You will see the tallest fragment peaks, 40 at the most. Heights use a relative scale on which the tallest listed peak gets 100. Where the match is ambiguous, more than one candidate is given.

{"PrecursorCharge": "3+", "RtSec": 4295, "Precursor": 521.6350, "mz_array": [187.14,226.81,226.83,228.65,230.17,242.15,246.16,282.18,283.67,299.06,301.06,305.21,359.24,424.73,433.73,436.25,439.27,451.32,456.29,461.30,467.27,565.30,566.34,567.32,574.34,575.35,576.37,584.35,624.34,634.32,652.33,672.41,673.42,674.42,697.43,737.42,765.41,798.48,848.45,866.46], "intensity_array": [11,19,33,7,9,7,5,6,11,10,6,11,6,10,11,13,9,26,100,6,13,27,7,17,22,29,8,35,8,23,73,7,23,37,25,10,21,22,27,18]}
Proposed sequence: (tmtpro)-MESLTLQPIAR (confidence 0.99)
PTMs: a TMTpro tag on the N-terminus | Molecular formula: C62[13C]7H120N16[15N]2O20S | Theoretical neutral mass: 1561.8823 Da | Precursor error: +0.6 ppm | Order taken from the database: A10-R11
Peak labels: y4++ 228.65, internal-LQ 242.15, y2 246.16, internal-PIA 282.18, tag ion 305.21, y3 359.24, b1 436.25, y4-NH3 439.27, y4 456.29, b2 565.30, y5-NH3 567.32, y5 584.35, a3 624.34, b3-H2O 634.32, b3 652.33, y6 697.43, a4 737.42, b4 765.41, y7 798.48, b5-H2O 848.45, b5 866.46

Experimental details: Digestion: trypsin. The instrument in this experiment was Orbitrap Fusion Lumos.